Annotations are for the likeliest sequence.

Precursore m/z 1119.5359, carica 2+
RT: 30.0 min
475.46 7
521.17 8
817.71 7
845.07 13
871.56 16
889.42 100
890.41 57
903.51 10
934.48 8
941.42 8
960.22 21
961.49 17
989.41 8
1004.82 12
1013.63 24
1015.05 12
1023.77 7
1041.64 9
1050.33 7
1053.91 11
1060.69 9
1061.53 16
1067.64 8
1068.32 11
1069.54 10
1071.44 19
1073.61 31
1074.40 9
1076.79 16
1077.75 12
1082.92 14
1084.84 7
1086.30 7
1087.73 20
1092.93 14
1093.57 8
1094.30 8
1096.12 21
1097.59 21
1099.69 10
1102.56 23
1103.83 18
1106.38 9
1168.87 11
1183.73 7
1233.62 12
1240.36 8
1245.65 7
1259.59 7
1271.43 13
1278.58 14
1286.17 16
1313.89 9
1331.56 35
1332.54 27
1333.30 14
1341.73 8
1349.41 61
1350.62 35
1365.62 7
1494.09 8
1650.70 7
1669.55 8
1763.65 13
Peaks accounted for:
* 475.46 = y4
* 889.42 = y8
* 960.22 = y9
* 1073.61 = y10
* 1233.62 = y11
* 934.48 = y17^2
* 1013.63 = y19^2
* 1278.58 = b12
* 1349.41 = b13
* 1763.65 = b17
* 871.56 = y8-H2O
* 1331.56 = b13-H2O
* 890.41 = y8 M+1
Match: VISAASC(cam)TTNC(cam)LAPMADTLNK [90%]
Molecular formula: C91H156N26O33S3
Error: +3.7 ppm
Explained intensity: 39%
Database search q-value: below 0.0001
Precursor neutral mass: 2237.057 Da
Order taken from the database: V1-I2, S3-A4, A5-N10, P14-D17, T18-K21

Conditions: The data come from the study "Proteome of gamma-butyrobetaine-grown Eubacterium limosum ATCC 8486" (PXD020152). The biological source of the sample is Eubacterium limosum. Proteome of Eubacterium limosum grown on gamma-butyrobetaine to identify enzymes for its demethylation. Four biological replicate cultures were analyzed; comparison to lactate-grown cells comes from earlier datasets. Cleaved with trypsin. These spectra were measured on Orbitrap Fusion. Low-resolution MS/MS; allow 0.5 m/z on fragment masses.